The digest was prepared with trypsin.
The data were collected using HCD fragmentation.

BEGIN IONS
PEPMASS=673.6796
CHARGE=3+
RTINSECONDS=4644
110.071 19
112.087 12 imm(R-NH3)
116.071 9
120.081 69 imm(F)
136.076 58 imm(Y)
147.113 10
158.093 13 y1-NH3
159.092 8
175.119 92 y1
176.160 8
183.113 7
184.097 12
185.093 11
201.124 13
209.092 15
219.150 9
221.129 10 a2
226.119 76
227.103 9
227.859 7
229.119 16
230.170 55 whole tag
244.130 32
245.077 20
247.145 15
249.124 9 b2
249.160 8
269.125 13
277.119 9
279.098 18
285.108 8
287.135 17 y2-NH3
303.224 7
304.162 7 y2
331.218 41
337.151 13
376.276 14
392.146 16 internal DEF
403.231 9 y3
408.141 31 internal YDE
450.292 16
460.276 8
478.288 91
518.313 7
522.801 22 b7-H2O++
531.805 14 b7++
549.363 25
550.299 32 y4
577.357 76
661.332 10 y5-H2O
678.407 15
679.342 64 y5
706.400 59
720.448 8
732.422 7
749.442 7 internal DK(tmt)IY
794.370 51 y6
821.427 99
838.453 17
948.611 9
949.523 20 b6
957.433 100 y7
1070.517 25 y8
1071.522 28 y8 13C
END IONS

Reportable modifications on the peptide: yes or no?
Yes, the peptide carries a TMT 6/10/11-plex tag on K6.

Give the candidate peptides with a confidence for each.
TFVEDK(tmt)IYDEFVER [99%]